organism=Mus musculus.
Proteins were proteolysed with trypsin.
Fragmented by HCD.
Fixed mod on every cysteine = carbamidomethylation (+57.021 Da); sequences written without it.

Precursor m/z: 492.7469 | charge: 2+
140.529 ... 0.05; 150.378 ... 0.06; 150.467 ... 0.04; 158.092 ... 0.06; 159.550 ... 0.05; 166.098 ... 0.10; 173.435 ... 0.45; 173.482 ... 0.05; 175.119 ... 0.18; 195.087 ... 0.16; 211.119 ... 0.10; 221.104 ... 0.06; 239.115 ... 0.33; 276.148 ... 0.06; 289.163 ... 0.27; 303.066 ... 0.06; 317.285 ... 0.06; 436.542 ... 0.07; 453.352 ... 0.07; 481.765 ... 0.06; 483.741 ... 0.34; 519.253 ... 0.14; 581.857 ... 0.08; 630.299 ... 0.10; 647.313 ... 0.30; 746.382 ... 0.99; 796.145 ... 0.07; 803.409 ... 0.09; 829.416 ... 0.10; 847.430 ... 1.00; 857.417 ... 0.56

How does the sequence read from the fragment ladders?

A neutral mass of 983.479 Da follows from the precursor at m/z 492.7469 with charge 2+.

y series | from C-terminus | start H2O + H+ (19.018):
y1 175.119: +156.101 = R
y2 289.163: +114.044 = N
y4 519.253: +230.090 = possibly E + T, or M + V (order not shown)
y5 647.313: +128.060 = Q
y6 746.382: +99.069 = V
y7 847.430: +101.048 = T
Going from the last y ion to the whole peptide (MH+): 137.06 = H

From these steps alone: HTVQ[230.090 Da]NR.

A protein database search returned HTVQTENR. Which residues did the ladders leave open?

- TE: calculated 230.090, observed 230.090
Peptide mass: 983.478 Da (calculated).

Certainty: 0.99
Fragment assignments:
y1-NH3 158.09
y1 175.12
a2 211.12
b2-H2O 221.10
b2 239.12
y2 289.16
prec-H2O^2 483.74
y4 519.25
y5 647.31
y6 746.38
y7-H2O 829.42
y7 847.43